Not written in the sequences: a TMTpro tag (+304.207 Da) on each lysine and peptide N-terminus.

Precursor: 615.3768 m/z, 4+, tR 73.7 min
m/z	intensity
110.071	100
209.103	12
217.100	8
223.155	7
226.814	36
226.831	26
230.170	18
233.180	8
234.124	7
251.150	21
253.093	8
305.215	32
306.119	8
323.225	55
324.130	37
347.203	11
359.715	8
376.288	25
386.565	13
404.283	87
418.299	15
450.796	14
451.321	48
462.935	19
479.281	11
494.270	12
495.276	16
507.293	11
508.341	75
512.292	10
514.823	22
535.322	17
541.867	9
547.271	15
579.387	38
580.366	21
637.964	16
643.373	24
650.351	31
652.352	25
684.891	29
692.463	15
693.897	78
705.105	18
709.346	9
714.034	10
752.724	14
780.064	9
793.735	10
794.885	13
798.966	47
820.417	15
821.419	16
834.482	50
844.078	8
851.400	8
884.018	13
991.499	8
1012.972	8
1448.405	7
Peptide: YKQEQTPLAVIAGK (0.99)
Chemical formula: C94[13C]21H191N21[15N]6O30 | Mass error: +0.2 ppm | Cleavages seen: 9 of 13 | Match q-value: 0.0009 | Measured neutral mass: 2457.478 Da | Stretches of unproven order: Y1-K2, E4-Q5, P7-L8, I11-A12
Fragment annotation: 451.321 = y1; 508.341 = y2; 692.463 = y4; 450.796 = b2++; 514.823 = b3++; 643.373 = b5++; 693.897 = b6++; 798.966 = b8++; 834.482 = b9++; 884.018 = b10++; 684.891 = b6-H2O++; 305.215 = tag ion

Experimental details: Proteins were digested with trypsin. Analysis was carried out on Orbitrap Fusion Lumos.